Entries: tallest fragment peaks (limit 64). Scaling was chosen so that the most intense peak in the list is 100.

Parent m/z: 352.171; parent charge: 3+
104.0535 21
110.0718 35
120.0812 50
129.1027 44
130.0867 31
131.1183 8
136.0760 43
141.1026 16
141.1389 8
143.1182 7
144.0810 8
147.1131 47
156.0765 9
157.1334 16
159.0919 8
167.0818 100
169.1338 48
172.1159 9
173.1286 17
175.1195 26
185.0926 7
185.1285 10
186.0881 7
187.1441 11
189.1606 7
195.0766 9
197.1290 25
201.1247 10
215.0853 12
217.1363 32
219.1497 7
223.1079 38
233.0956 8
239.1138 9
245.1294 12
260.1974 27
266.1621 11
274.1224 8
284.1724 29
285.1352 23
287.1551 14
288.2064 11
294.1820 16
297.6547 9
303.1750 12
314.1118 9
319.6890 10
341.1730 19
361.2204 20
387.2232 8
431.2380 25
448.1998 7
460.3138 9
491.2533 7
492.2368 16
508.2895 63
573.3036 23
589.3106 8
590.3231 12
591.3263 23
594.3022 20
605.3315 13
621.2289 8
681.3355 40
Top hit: EMLSYFHK
Match confidence: 0.99
Alternatives: n/a
PTMs: none; Formula: C49H71N11O13S; Monoisotopic mass: 1053.4954 Da; Matched intensity: 35%; Backbone bonds with an ion: 5 of 7; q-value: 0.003; Protein match: Non-SMC condensin II complex subunit G2 (NCAPG2, A0A8V0ZVW2); Position in protein: 355-362; Taxon: Gallus gallus; Order taken from the database: E1-L3
Annotation:
- Imm-F, 120.0812
- y1, 147.1131
- y1-H2O, 129.1027
- Imm-Y, 136.0760
- y5, 681.3355
- Imm-H, 110.0718
- y1-NH3, 130.0867
- y2, 284.1724
- y3, 431.2380
- Imm-M, 104.0535
- y4, 594.3022
- y5 2+, 341.1730
- y2-H2O, 266.1621
- y4 2+, 297.6547
- a2, 233.0956
- internal YFH, 448.1998

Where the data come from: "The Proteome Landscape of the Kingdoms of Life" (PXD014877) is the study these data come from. Digestion enzyme: trypsin. The instrument in this experiment was Q Exactive; ions were fragmented by HCD.